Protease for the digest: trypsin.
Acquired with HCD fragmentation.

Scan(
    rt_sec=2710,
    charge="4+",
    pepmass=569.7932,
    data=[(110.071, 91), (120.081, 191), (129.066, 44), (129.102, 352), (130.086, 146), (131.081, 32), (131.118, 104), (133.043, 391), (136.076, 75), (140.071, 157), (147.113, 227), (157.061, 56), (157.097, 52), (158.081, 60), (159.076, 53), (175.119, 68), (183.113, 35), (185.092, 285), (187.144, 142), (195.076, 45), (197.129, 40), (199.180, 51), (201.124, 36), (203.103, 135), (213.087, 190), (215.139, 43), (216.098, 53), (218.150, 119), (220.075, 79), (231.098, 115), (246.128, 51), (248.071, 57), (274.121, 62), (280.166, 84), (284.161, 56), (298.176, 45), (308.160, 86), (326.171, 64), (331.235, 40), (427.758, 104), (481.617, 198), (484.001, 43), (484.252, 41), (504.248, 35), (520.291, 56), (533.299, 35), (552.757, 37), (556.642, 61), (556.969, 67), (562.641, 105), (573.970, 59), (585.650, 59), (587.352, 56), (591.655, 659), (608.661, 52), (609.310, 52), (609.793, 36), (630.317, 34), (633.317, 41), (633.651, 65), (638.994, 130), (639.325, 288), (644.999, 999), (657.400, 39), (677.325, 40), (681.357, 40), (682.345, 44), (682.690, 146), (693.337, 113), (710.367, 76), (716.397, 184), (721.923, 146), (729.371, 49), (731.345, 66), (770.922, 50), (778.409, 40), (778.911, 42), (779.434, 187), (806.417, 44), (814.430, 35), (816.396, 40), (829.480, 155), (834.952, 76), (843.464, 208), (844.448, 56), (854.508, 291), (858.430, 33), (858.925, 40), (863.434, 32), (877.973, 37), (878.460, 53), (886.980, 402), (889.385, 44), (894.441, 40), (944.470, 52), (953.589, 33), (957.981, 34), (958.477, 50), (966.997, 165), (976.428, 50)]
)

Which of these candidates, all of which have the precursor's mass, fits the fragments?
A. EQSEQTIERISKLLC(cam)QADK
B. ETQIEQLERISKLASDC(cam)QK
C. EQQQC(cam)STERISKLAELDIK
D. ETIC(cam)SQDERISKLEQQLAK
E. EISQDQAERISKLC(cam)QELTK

D. Number of matched b and y ions: 1 for A, 3 for B, 1 for C, 18 for D and 2 for E.

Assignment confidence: 99%
Peak annotations:
- 644.999: y16(3+)
- 591.655: y15(3+)
- 886.980: y15(2+)
- 133.043: immonium C(cam)
- 129.102: y1-H2O
- 147.113: y1
- 843.464: y14(2+)
- 481.617: y12(3+)
- 213.087: b2-H2O
- 779.434: y13(2+)
- 716.397: y6
- 966.997: y16(2+)
- 829.480: y7
- 682.690: y17(3+)
- 130.086: y1-NH3
- 721.923: y12(2+)
- 187.144: int(TI-CO)
- 203.103: a2
- 218.150: y2
- 231.098: b2
- 562.641: y14(3+)
- 220.075: int(C(cam)S-CO)
- 834.952: y14-NH3(2+)
- 326.171: b3-H2O
- 274.121: int(IC(cam))
- 248.071: int(C(cam)S)
- 587.352: y5
- 216.098: int(SQ)
- 878.460: y15-NH3(2+)
- 246.128: int(IC(cam)-CO)
- 770.922: y13-NH3(2+)
- 958.477: y16-NH3(2+)
- 484.001: y16(4+)
- 215.139: int(TI)
- 484.252: y16(4+) iso1
- 331.235: y3
- 197.129: int(TI-H2O)
- 657.400: y11(2+)
- 877.973: y15-H2O(2+)
- 201.124: y2-NH3
- 957.981: y16-H2O(2+)